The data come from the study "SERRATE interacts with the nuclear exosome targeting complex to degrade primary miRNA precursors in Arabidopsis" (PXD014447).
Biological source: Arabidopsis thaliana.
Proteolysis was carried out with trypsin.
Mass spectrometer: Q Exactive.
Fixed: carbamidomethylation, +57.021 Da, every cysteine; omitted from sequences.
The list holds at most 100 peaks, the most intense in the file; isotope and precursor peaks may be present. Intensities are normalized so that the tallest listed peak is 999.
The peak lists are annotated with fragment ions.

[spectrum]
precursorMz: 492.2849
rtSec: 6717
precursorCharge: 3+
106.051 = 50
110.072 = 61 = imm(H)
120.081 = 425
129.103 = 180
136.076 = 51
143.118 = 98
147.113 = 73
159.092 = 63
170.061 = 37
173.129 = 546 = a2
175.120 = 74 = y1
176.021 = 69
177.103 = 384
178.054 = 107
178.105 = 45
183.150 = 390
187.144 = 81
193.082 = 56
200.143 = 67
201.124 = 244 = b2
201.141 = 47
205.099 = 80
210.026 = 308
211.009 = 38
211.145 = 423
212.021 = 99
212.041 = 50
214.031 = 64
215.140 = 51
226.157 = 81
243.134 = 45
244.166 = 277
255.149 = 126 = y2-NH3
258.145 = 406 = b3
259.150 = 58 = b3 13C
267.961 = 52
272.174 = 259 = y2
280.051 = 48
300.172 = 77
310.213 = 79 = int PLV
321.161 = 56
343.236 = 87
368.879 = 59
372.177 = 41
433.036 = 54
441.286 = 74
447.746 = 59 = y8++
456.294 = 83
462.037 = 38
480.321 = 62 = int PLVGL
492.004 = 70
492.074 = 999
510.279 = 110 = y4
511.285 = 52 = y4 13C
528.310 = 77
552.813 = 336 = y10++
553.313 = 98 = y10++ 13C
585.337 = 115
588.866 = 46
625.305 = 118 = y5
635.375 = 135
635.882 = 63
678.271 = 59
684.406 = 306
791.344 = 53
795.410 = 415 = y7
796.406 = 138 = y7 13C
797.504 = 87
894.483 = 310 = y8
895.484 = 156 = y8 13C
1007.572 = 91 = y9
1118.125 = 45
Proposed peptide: SLGIPLVGLDTHPR
Probability correct: 99%
Mods: none
Formula: C66H111N19O19
Calculated mass: 1473.8304 Da
Precursor mass error: +1.7 ppm
Matched intensity: 37%
Bond coverage: 10 of 13